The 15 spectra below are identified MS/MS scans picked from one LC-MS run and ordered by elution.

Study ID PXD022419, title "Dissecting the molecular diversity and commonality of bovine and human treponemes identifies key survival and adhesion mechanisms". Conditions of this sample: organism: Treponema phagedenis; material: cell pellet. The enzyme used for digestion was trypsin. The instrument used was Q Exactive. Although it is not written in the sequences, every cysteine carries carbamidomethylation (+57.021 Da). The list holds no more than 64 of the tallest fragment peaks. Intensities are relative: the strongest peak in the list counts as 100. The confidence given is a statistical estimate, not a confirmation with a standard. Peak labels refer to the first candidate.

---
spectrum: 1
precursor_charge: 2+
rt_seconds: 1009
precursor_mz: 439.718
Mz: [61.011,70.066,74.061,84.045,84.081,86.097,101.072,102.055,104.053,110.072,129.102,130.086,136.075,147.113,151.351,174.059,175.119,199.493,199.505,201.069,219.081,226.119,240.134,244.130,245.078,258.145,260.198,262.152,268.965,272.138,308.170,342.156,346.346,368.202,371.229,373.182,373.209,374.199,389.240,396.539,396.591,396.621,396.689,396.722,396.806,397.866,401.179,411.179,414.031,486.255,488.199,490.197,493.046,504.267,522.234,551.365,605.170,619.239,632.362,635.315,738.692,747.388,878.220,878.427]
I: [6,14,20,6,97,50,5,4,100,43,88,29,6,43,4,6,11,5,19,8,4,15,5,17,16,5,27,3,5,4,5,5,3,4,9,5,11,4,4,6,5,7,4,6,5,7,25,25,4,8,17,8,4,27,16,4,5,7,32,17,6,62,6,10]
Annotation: 147.113 y_1 +K; 260.198 y_2 +L; 389.240 y_3 +E; 504.267 y_4 +D; 632.362 y_5 +K; 747.388 y_6 +D; 374.199 y_6++; 490.197 b_4; 619.239 b_5 +E; 129.102 y_1-H2O; 130.086 y_1-NH3; 371.229 y_3-H2O; 486.255 y_4-H2O; 308.170 y_5-NH3++; 219.081 a_2; 878.427 precursor; 244.130 internal-DK; 245.078 internal-DE; 488.199 internal-DKDE; 84.045 immonium E-H2O; 84.081 immonium K-NH3; 86.097 immonium L/I; 102.055 immonium E; 104.053 immonium M
Shortlist:
1) MDKDELK - 0.99

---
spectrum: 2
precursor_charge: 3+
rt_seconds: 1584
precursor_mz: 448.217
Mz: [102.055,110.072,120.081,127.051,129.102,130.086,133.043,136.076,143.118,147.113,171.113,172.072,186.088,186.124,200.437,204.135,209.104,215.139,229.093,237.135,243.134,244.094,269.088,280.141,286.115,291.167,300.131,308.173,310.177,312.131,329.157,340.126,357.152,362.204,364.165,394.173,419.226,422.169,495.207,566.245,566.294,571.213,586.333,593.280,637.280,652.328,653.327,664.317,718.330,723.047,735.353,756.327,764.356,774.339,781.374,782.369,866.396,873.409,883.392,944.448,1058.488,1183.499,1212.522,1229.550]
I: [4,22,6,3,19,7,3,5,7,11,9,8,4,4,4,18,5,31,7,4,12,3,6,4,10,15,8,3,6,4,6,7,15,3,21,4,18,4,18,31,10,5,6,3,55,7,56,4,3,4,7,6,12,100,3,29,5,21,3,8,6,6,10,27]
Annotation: 147.113 y_1 +K; 204.135 y_2 +G; 364.165 y_3 +C; 495.207 y_4 +M; 566.245 y_5 +A; 637.280 y_6 +A; 774.339 y_7 +H; 873.409 y_8 +V; 944.448 y_9 +A; 1058.488 y_10 +N; 1229.550 y_12 +GN; 171.113 b_2 +LG; 129.102 y_1-H2O; 130.086 y_1-NH3; 186.124 y_2-H2O; 1212.522 y_12-NH3; 143.118 a_2; 172.072 internal-GN; 186.088 internal-NA; 209.104 internal-HA; 229.093 internal-NN; 237.135 internal-VH; 280.141 internal-HAA; 286.115 internal-GNN; 300.131 internal-NNA; 308.173 internal-AVH; 357.152 internal-GNNA; 110.072 immonium H; 133.043 immonium C(cam)
Shortlist:
1) LGNNAVHAAMCGK - 0.99

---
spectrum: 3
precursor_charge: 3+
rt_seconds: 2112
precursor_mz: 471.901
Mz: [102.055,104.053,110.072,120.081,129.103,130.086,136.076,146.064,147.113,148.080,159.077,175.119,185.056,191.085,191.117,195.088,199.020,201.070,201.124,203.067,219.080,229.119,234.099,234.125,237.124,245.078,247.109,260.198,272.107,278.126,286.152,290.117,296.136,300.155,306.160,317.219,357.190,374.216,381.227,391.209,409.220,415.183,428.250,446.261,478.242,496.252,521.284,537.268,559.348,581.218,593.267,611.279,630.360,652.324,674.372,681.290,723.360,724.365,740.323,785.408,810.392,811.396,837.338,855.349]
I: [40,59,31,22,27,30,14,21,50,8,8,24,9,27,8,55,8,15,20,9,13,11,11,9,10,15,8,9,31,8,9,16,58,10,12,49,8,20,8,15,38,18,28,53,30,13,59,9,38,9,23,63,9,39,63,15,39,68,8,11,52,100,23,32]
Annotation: 147.113 y_1 +K; 260.198 y_2 +I; 317.219 y_3 +G; 446.261 y_4 +E; 559.348 y_5 +I; 674.372 y_6 +D; 195.088 b_2 +HG; 296.136 b_3 +T; 409.220 b_4 +L; 496.252 b_5 +S; 611.279 b_6 +D; 740.323 b_7 +E; 855.349 b_8 +D; 129.103 y_1-H2O; 130.086 y_1-NH3; 428.250 y_4-H2O; 785.408 y_7-H2O; 278.126 b_3-H2O; 391.209 b_4-H2O; 478.242 b_5-H2O; 593.267 b_6-H2O; 837.338 b_8-H2O; 381.227 a_4; 159.077 internal-GT; 185.056 internal-SD-H2O; 201.124 internal-LS; 203.067 internal-SD; 229.119 internal-DI; 245.078 internal-DE; 300.155 internal-IEG; 415.183 internal-DIEG; 102.055 immonium E; 110.072 immonium H
Shortlist:
1) HGTLSDEDIEGIK - 0.99
Probable second peptide in the scan: MSAMFAQR/2 at m/z 471.22, with 175.119 y_1; 219.080 b_2; 290.117 b_3; 374.216 y_3; 521.284 y_4; 652.324 y_5; 723.360 y_6; 810.392 y_7

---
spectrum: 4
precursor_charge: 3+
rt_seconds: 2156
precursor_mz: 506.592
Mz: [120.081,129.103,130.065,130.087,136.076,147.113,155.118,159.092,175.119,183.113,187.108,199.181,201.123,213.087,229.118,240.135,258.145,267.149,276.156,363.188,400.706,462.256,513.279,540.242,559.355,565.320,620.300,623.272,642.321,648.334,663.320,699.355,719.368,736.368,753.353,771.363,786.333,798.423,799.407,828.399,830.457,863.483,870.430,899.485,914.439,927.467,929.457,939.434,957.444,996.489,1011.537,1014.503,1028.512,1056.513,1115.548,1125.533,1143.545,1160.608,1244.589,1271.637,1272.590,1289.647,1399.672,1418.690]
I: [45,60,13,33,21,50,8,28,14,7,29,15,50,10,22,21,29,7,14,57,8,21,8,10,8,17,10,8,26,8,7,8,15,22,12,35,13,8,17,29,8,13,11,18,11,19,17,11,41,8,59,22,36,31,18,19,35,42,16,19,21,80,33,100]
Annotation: 147.113 y_1 +K; 276.156 y_2 +E; 363.188 y_3 +S; 462.256 y_4 +V; 648.334 y_5 +W; 1160.608 y_9; 1289.647 y_10 +E; 1418.690 y_11 +E; 229.118 b_2 +VE; 870.430 b_7; 1056.513 b_8 +W; 129.103 y_1-H2O; 130.087 y_1-NH3; 258.145 y_2-H2O; 1271.637 y_10-H2O; 201.123 a_2; 1028.512 a_8; 513.279 internal-EIRN; 159.092 immonium W
Shortlist:
1) VEEIRNEWVSEK - 0.99

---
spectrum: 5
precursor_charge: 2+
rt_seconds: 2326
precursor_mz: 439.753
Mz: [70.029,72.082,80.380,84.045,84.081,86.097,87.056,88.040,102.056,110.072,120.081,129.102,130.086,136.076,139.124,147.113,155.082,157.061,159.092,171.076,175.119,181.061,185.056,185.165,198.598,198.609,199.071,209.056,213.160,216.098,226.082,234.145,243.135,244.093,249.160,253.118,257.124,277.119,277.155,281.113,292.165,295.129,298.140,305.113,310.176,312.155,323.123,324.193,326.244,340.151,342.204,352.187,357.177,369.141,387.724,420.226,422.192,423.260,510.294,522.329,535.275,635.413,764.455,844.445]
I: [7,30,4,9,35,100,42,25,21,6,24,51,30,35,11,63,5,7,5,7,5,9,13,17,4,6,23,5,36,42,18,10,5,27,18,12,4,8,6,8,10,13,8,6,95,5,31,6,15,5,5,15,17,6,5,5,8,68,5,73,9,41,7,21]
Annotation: 147.113 y_1 +K; 310.176 y_2 +Y; 423.260 y_3 +L; 522.329 y_4 +V; 635.413 y_5 +L; 764.455 y_6 +E; 244.093 b_2 +NE; 357.177 b_3 +L; 129.102 y_1-H2O; 130.086 y_1-NH3; 292.165 y_2-H2O; 226.082 b_2-H2O; 340.151 b_3-NH3; 87.056 a_1; 216.098 a_2; 185.165 internal-LV-CO; 213.160 internal-LV; 243.135 internal-EL; 249.160 internal-LY-CO; 277.155 internal-LY; 324.193 internal-ELV-H2O; 326.244 internal-LVL; 342.204 internal-ELV; 72.082 immonium V; 84.045 immonium E-H2O; 84.081 immonium K-NH3; 86.097 immonium L/I; 102.056 immonium E; 136.076 immonium Y
Shortlist:
1) NELVLYK - 0.98

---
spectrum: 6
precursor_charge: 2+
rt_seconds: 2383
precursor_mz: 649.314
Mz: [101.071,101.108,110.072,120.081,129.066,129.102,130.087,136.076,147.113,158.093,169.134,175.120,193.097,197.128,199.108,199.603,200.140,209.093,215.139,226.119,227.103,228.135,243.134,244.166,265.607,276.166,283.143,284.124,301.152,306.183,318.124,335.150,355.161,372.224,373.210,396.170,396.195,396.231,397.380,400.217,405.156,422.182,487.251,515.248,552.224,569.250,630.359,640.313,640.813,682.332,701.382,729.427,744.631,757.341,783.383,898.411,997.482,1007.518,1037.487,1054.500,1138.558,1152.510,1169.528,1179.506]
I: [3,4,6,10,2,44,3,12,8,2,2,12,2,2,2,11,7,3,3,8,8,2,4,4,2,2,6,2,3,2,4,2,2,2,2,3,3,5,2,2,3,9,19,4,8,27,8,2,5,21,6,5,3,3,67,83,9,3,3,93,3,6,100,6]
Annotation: 175.120 y_1 +R; 335.150 y_2 +C; 422.182 y_3 +S; 569.250 y_4 +F; 682.332 y_5 +I; 783.383 y_6 +T; 898.411 y_7 +D; 997.482 y_8 +V; 1054.500 y_9 +G; 1169.528 y_10 +D; 301.152 b_3 +KDG; 400.217 b_4 +V; 515.248 b_5 +D; 158.093 y_1-NH3; 318.124 y_2-NH3; 405.156 y_3-NH3; 552.224 y_4-NH3; 1152.510 y_10-NH3; 226.119 b_2-H2O; 227.103 b_2-NH3; 283.143 b_3-H2O; 284.124 b_3-NH3; 101.108 a_1; 372.224 a_4; 487.251 a_5; 640.313 precursor-H2O++; 197.128 internal-TI-H2O; 215.139 internal-TI; 120.081 immonium F
Shortlist:
1) KDGVDTIFSCR - 0.99

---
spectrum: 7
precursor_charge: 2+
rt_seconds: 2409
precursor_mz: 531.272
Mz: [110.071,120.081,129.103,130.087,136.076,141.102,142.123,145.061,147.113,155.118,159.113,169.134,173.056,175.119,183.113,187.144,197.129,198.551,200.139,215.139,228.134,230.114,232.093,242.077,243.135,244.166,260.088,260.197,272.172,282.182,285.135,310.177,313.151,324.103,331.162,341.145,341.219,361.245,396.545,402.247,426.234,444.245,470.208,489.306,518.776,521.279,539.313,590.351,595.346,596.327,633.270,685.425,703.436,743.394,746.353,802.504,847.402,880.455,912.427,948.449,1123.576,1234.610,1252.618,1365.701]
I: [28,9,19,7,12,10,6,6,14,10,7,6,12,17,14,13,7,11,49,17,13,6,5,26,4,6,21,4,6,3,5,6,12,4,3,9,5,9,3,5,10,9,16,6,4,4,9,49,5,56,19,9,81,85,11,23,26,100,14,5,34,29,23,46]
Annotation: 147.113 y_1 +K; 310.177 y_2 +Y; 470.208 y_3 +C; 633.270 y_4 +Y; 746.353 y_5 +L; 847.402 y_6 +T; 948.449 y_7 +T; 215.139 b_2 +LT; 129.103 y_1-H2O; 130.087 y_1-NH3; 197.129 b_2-H2O; 187.144 a_2; 136.076 immonium Y
Shortlist:
1) LTTLYCYK - 0.90
Probable second peptide in the scan: NLLESGVHFGHQVR/3 at m/z 531.61, with 175.119 y_1; 228.134 b_2; 341.219 b_3; 402.247 y_3; 596.327 y_5; 743.394 y_6; 880.455 y_7; 1123.576 y_10; 1252.618 y_11; 1365.701 y_12

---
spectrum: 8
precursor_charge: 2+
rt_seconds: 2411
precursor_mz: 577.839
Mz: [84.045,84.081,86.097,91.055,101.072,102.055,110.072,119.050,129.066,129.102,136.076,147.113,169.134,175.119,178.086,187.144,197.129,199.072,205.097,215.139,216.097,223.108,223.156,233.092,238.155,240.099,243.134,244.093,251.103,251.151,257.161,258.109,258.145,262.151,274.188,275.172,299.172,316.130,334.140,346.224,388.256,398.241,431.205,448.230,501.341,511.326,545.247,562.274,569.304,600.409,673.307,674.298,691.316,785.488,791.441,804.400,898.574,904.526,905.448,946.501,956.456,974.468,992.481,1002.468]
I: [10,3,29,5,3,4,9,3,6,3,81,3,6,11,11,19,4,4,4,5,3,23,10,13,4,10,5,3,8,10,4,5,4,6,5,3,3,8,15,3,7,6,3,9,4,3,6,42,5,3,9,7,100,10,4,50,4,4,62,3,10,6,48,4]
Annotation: 147.113 y_1 +K; 791.441 y_7; 904.526 y_8 +I; 251.151 b_2 +HL; 129.102 y_1-H2O; 346.224 b_3-H2O; 223.156 a_2; 84.081 immonium K-NH3; 86.097 immonium L/I; 110.072 immonium H
Shortlist:
1) HLIVIGNNFK - 0.90
Probable second peptide in the scan: YSTIENWSR/2 at m/z 578.28, with 175.119 y_1; 251.103 b_2; 262.151 y_2; 448.230 y_3; 562.274 y_4; 691.316 y_5; 804.400 y_6; 905.448 y_7; 992.481 y_8

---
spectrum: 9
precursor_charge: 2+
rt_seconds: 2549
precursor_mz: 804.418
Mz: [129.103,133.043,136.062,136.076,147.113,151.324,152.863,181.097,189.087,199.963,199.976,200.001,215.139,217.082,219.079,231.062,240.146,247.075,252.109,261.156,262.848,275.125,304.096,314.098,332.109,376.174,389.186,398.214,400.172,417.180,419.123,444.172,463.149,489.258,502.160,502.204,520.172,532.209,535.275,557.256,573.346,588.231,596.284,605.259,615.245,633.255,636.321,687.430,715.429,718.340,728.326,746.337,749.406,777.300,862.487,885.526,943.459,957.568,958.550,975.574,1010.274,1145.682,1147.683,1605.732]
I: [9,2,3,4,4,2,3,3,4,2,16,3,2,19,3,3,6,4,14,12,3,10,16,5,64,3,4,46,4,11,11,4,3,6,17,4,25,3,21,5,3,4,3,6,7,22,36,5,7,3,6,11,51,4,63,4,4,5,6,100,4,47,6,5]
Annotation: 147.113 y_1 +K; 261.156 y_2 +N; 398.214 y_3 +H; 535.275 y_4 +H; 636.321 y_5 +T; 749.406 y_6 +I; 862.487 y_7 +I; 975.574 y_8 +L; 1145.682 y_10 +GI; 573.346 y_10++; 217.082 b_2 +TD; 332.109 b_3 +D; 463.149 b_4 +M; 520.172 b_5 +G; 633.255 b_6 +I; 746.337 b_7 +L; 129.103 y_1-H2O; 957.568 y_8-H2O; 958.550 y_8-NH3; 314.098 b_3-H2O; 502.160 b_5-H2O; 615.245 b_6-H2O; 728.326 b_7-H2O; 189.087 a_2; 605.259 a_6; 718.340 a_7; 215.139 internal-IT; 219.079 internal-DM-CO; 231.062 internal-DD; 247.075 internal-DM; 252.109 internal-HN; 275.125 internal-HH; 304.096 internal-DMG; 376.174 internal-THH; 417.180 internal-DMGI; 419.123 internal-DDMG; 489.258 internal-ITHH
Shortlist:
1) TDDMGILIITHHNK - 0.99

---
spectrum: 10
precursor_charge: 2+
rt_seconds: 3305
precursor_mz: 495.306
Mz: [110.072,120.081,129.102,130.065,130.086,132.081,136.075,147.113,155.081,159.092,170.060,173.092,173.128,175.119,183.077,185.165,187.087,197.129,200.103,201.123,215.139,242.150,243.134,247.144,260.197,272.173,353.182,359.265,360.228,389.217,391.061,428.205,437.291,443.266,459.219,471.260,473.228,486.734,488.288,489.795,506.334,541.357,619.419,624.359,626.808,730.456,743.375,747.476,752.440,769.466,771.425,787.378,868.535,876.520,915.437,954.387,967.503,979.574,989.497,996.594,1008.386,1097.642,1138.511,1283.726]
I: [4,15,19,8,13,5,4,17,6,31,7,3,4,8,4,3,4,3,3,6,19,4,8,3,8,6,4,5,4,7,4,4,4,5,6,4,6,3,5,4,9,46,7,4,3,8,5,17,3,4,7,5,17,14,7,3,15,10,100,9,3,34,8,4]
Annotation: 147.113 y_1 +K; 260.197 y_2 +I; 359.265 y_3 +V; 506.334 y_4 +F; 619.419 y_5 +L; 747.476 y_6 +Q; 876.520 y_7 +E; 243.134 b_2 +LE; 129.102 y_1-H2O; 130.086 y_1-NH3; 730.456 y_6-NH3; 353.182 b_3-H2O; 215.139 a_2; 360.228 internal-LFV; 389.217 internal-QLF; 488.288 internal-QLFV; 120.081 immonium F
Shortlist:
1) LEQLFVIK - 0.99
Probable second peptide in the scan: EAWTQVIDLRPR/3 at m/z 495.27, with 175.119 y_1; 272.173 y_2; 541.357 y_4; 769.466 y_6; 868.535 y_7; 996.594 y_8; 1097.642 y_9; 1283.726 y_10

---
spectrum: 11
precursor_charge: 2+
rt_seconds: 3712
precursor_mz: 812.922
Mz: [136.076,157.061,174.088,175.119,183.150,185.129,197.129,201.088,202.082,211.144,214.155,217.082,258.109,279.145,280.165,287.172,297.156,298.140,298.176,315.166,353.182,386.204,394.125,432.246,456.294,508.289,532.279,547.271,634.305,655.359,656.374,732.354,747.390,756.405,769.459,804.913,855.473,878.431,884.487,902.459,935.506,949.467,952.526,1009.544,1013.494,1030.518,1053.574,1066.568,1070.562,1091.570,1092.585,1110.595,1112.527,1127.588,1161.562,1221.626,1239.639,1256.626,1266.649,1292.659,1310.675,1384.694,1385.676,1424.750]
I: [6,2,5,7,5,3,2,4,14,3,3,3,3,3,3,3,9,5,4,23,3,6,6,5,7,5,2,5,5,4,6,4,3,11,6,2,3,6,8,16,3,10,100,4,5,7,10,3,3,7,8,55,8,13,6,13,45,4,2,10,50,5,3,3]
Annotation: 175.119 y_1 +R; 508.289 y_4 +SVF; 655.359 y_5 +F; 756.405 y_6 +T; 855.473 y_7 +V; 952.526 y_8 +P; 1053.574 y_9 +T; 1110.595 y_10 +G; 1239.639 y_11 +E; 1310.675 y_12 +A; 202.082 b_2 +NS; 315.166 b_3 +L; 386.204 b_4 +A; 935.506 y_8-NH3; 1092.585 y_10-H2O; 1221.626 y_11-H2O; 1292.659 y_12-H2O; 747.390 y_14-NH3++; 297.156 b_3-H2O; 298.140 b_3-NH3; 174.088 a_2; 287.172 a_3; 185.129 internal-LA; 197.129 internal-PV; 201.088 internal-AE; 258.109 internal-AEG; 280.165 internal-TPV-H2O; 298.176 internal-TPV; 532.279 internal-PVTFS
Shortlist:
1) NSLAEGTPVTFSVFR - 0.99

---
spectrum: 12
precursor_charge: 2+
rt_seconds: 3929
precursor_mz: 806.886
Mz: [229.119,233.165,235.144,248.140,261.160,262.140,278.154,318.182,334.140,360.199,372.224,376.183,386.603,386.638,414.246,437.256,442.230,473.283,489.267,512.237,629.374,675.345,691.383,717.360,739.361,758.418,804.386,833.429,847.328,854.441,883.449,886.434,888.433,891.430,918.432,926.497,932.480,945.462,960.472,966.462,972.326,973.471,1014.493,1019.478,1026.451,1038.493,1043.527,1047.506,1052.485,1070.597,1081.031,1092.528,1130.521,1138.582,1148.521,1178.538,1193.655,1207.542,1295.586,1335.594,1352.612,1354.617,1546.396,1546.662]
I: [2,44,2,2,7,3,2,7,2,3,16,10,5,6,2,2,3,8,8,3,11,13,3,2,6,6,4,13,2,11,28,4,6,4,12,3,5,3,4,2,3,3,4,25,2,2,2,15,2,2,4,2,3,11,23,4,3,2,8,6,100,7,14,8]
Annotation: 262.140 y_2 +DK; 376.183 y_3 +N; 489.267 y_4 +L; 675.345 y_5 +W; 804.386 y_6 +E; 918.432 y_7 +N; 1019.478 y_8 +T; 1148.521 y_9 +E; 1295.586 y_10 +F; 1352.612 y_11 +G; 261.160 b_2 +FI; 318.182 b_3 +G; 1130.521 y_9-H2O; 1335.594 y_11-NH3; 233.165 a_2; 334.140 internal-GFE
Shortlist:
1) FIGFETNEWLNDK - 0.99

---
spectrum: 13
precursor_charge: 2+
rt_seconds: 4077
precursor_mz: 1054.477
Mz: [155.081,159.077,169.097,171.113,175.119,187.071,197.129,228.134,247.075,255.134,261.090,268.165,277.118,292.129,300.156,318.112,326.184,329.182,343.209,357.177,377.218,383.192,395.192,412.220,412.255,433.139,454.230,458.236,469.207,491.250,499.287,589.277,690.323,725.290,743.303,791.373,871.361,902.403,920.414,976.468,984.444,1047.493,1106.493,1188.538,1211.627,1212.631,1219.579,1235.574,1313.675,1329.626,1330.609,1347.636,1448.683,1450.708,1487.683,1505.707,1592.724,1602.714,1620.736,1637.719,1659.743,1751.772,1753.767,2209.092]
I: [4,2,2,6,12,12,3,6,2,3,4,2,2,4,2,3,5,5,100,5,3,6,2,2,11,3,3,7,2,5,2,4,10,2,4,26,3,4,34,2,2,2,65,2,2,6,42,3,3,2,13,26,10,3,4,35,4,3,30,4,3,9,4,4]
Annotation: 175.119 y_1 +R; 343.209 y_3 +PA; 458.236 y_4 +D; 589.277 y_5 +M; 690.323 y_6 +T; 791.373 y_7 +T; 920.414 y_8 +E; 1106.493 y_9 +W; 1219.579 y_10 +L; 1347.636 y_11 +Q; 1448.683 y_12 +T; 1505.707 y_13 +G; 1620.736 y_14 +D; 1751.772 y_15 +M; 171.113 b_2 +GL; 228.134 b_3 +G; 357.177 b_4 +E; 1188.538 b_11; 326.184 y_3-NH3; 902.403 y_8-H2O; 1329.626 y_11-H2O; 1330.609 y_11-NH3; 1487.683 y_13-H2O; 1602.714 y_14-H2O; 743.303 b_8-H2O; 871.361 b_9-H2O; 984.444 b_10-H2O; 329.182 a_4; 159.077 internal-GT; 169.097 internal-PA; 187.071 internal-GE; 247.075 internal-MD; 261.090 internal-EM; 300.156 internal-LGE; 318.112 internal-GEM; 433.139 internal-GEMD
Shortlist:
1) GLGEMDGTQLWETTMDPAR - 0.99

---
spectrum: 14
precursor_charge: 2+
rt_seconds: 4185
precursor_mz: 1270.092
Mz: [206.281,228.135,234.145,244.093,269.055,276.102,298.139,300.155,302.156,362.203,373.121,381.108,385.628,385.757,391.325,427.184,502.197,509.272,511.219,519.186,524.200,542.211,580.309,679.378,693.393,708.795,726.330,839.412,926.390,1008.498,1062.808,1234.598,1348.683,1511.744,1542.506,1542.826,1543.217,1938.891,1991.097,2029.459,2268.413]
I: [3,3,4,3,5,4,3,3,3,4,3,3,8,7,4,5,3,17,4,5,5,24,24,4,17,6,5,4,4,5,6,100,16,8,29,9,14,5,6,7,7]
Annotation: 234.145 y_2 +SK; 362.203 y_3 +Q; 509.272 y_4 +F; 580.309 y_5 +A; 693.393 y_6 +I; 1008.498 y_9 +AED; 1234.598 y_11 +PE; 511.219 b_4; 244.093 internal-NE; 276.102 internal-M(+15.99)Q; 298.139 internal-PEA; 300.155 internal-DIA; 427.184 internal-PEAE; 519.186 internal-M(+15.99)QNE; 542.211 internal-PEAED
Shortlist:
1) YSIM(+15.99)QNEFYIPEAEDIAFQSK - 0.90

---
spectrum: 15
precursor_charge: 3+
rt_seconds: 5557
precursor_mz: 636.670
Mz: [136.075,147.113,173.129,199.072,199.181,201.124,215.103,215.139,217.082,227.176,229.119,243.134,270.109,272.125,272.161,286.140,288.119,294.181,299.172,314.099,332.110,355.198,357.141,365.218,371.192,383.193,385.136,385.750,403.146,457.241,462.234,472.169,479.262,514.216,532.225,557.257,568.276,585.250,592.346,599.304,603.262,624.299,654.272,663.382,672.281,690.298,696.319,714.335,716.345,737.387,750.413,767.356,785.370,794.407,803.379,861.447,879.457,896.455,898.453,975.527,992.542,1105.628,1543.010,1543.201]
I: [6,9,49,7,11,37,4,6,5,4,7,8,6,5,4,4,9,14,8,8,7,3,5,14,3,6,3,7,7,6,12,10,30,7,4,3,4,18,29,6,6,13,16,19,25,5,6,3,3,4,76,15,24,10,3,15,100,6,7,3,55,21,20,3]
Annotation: 147.113 y_1 +K; 294.181 y_2 +F; 365.218 y_3 +A; 479.262 y_4 +N; 592.346 y_5 +L; 663.382 y_6 +A; 750.413 y_7 +S; 879.457 y_8 +E; 992.542 y_9 +I; 1105.628 y_10 +L; 201.124 b_2 +TV; 532.225 b_5 +DSE; 603.262 b_6 +A; 690.298 b_7 +S; 803.379 b_8 +I; 462.234 y_4-NH3; 861.447 y_8-H2O; 514.216 b_5-H2O; 585.250 b_6-H2O; 672.281 b_7-H2O; 785.370 b_8-H2O; 898.453 b_9-H2O; 173.129 a_2; 199.072 internal-SE-H2O; 199.181 internal-IL-CO; 215.103 internal-VD; 215.139 internal-IE-CO; 217.082 internal-SE; 227.176 internal-IL; 243.134 internal-IE; 270.109 internal-SEA-H2O; 272.161 internal-ASI; 288.119 internal-SEA; 299.172 internal-ALN; 314.099 internal-DSE-H2O; 332.110 internal-DSE; 403.146 internal-DSEA
Shortlist:
1) TVDSEASILIESALNAFK - 0.99